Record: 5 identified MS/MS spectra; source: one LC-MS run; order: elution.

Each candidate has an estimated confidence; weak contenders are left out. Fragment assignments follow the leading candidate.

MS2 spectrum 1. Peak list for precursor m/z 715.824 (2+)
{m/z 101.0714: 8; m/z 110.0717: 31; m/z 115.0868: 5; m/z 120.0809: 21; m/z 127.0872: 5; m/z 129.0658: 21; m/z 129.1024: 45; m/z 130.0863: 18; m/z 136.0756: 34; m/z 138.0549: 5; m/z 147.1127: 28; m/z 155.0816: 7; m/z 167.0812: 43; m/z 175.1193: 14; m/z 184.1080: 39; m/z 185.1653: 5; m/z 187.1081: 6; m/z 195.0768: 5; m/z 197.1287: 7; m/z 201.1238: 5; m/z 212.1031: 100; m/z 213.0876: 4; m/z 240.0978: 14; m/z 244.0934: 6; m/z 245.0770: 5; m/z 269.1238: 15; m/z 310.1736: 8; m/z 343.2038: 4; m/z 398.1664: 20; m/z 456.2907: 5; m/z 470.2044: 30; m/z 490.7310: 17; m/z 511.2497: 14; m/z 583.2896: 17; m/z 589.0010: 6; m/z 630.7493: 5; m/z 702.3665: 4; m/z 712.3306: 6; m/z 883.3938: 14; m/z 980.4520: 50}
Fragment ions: [(101.0714, "imm(Q)"), (127.0872, "internal PG-CO"), (129.1024, "y1-H2O"), (130.0863, "y1-NH3"), (136.0756, "imm(Y)"), (147.1127, "y1"), (155.0816, "internal PG"), (212.1031, "a2"), (240.0978, "b2"), (244.0934, "internal NE"), (269.1238, "internal NPG"), (310.1736, "y2"), (398.1664, "internal PGNE"), (470.2044, "y3"), (490.7310, "y8++"), (511.2497, "internal PGNEL"), (583.2896, "y4"), (712.3306, "y5"), (883.3938, "y7"), (980.4520, "y8")]
Best candidate: (-17.03)-QQPNPGNELC(+57.02)YK, probability 99%
PTMs: cyclisation to pyroglutamate on the N-terminus and carbamidomethylation on C10
Protein's organism: Homo sapiens
Precursor neutral mass: 1429.633 Da

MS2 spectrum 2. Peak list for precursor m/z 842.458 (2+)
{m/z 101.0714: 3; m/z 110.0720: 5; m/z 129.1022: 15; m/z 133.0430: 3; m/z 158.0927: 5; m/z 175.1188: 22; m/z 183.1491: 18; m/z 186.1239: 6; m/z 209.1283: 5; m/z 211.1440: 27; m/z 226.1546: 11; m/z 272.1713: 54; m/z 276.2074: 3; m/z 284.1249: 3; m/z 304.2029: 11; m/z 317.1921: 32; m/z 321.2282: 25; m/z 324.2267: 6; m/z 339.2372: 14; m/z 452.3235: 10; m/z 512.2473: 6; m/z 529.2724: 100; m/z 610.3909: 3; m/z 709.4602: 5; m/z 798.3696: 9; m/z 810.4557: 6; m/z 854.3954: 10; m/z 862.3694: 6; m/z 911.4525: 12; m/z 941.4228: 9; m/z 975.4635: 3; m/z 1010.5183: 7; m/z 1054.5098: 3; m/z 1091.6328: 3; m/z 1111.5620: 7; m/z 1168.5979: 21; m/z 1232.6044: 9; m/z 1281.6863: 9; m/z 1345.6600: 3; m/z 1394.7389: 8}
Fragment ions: [(158.0927, "y1-NH3"), (175.1188, "y1"), (183.1491, "internal PL-CO"), (209.1283, "b2-NH3"), (211.1440, "internal PL"), (226.1546, "b2"), (284.1249, "internal PDA"), (317.1921, "y3"), (321.2282, "b3-H2O"), (324.2267, "internal PLI"), (339.2372, "b3"), (452.3235, "b4"), (512.2473, "y5-NH3"), (529.2724, "y5"), (610.3909, "b6"), (709.4602, "b7"), (798.3696, "y8-CH4SO"), (810.4557, "precursor-CH4SO++"), (862.3694, "y8"), (911.4525, "y9-CH4SO"), (975.4635, "y9"), (1010.5183, "y10-CH4SO"), (1168.5979, "y12-CH4SO"), (1232.6044, "y12"), (1281.6863, "y13-CH4SO"), (1345.6600, "y13")]
Best candidate: KPLIGTVLAM(+15.99)DPDAAR, probability 99%
PTMs: oxidation on M10
Protein's organism: Homo sapiens
Precursor neutral mass: 1682.901 Da

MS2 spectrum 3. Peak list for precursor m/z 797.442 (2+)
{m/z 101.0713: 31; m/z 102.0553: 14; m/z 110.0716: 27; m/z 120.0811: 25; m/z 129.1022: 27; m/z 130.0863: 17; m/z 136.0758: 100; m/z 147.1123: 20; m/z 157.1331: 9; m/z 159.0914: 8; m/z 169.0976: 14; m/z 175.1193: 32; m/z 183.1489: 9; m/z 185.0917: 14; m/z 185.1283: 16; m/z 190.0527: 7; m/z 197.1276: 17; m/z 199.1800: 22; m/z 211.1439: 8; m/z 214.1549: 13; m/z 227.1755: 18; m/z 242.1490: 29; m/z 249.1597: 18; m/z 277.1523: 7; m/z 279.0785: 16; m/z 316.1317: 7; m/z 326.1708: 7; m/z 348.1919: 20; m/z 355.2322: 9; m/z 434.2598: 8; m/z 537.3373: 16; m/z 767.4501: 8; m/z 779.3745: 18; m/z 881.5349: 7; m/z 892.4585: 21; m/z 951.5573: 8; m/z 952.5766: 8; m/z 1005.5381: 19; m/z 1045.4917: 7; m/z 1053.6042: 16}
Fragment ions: [(101.0713, "imm(Q)"), (102.0553, "imm(E)"), (129.1022, "y1-H2O"), (130.0863, "y1-NH3"), (136.0758, "imm(Y)"), (147.1123, "y1"), (157.1331, "a2"), (185.1283, "b2"), (348.1919, "b3"), (355.2322, "internal LQI"), (434.2598, "y4"), (779.3745, "y7"), (892.4585, "y8"), (1005.5381, "y9")]
Best candidate: LAYLQILSEETSVK, probability 90%
PTMs: none
Precursor neutral mass: 1592.869 Da

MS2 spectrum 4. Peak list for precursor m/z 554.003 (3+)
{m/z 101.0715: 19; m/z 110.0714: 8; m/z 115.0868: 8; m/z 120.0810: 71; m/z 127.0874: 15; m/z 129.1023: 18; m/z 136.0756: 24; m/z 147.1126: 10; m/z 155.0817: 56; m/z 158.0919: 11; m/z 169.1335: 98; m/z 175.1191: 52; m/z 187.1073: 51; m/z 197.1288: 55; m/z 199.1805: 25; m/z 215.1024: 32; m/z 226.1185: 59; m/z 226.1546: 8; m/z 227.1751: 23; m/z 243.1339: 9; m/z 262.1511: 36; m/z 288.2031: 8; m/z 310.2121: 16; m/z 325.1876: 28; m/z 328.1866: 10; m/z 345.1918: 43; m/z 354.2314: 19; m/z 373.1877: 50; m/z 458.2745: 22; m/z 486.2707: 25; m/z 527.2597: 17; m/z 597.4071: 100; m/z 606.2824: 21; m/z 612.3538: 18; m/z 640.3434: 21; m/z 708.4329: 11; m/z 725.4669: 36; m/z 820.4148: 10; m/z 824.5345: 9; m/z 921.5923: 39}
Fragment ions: [(101.0715, "imm(Q)"), (120.0810, "imm(F)"), (127.0874, "a2"), (155.0817, "b2"), (158.0919, "y1-NH3"), (169.1335, "internal VP-CO"), (175.1191, "y1"), (197.1288, "internal VP"), (199.1805, "internal LL-CO"), (226.1185, "b3"), (227.1751, "internal LL"), (288.2031, "y2"), (310.2121, "internal PVL"), (325.1876, "internal PVQ"), (345.1918, "a4"), (373.1877, "b4"), (458.2745, "a5"), (486.2707, "b5"), (597.4071, "y5"), (612.3538, "a7"), (640.3434, "b7"), (725.4669, "y6"), (824.5345, "y7"), (921.5923, "y8")]
Best candidate: PGAFIPGVPVQPVLLR, probability 99%
PTMs: none
Protein's organism: Homo sapiens
Precursor neutral mass: 1658.987 Da

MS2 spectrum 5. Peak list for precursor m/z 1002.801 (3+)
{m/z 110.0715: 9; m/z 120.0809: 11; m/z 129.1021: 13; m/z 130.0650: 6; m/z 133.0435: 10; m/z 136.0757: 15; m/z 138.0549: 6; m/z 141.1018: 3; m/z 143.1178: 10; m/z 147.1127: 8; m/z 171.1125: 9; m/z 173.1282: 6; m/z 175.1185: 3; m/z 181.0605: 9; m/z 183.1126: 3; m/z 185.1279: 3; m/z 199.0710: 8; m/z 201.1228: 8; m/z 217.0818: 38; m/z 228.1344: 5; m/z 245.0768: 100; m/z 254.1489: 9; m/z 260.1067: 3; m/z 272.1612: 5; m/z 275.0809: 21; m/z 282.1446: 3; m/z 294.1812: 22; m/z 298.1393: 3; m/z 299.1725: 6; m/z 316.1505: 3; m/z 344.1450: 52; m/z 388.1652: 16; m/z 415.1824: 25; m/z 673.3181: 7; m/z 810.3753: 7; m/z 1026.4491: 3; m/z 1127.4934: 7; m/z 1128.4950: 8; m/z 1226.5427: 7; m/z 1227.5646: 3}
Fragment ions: [(110.0715, "imm(H)"), (120.0809, "imm(F)"), (129.1021, "y1-H2O"), (133.0435, "imm(C(cam))"), (136.0757, "imm(Y)"), (143.1178, "internal VA-CO"), (147.1127, "y1"), (171.1125, "internal VA"), (173.1282, "internal SL-CO"), (183.1126, "internal SL-H2O"), (185.1279, "internal LA"), (201.1228, "internal SL"), (217.0818, "a2"), (228.1344, "internal NL"), (245.0768, "b2"), (254.1489, "internal LAS-H2O"), (260.1067, "internal VC(+57.02)"), (272.1612, "internal LAS"), (275.0809, "internal C(+57.02)N"), (294.1812, "y2"), (299.1725, "internal NLA"), (316.1505, "a3"), (344.1450, "b3"), (388.1652, "internal C(+57.02)NL"), (415.1824, "b4"), (673.3181, "y5"), (810.3753, "y6"), (1026.4491, "y8"), (1127.4934, "y9"), (1128.4950, "y9 13C")]
Best candidate: DEVAVC(+57.02)NLASLALNM(+15.99)YVTSEHTYDFK, probability 90%
PTMs: carbamidomethylation on C6 and oxidation on M15
Protein's organism: Homo sapiens
Precursor neutral mass: 3005.381 Da

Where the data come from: The sample derives from Homo sapiens. Conditions of this sample: strain: HUVEC (primary human umbilical vein endothelial cells); material: endothelial cells; extract: cytoplasmic protein fraction; treatment: untreated control; method: Q Exactive, data-dependent acquisition, label-free. Peptides were produced with trypsin as the protease. Fragmentation was carried out by HCD.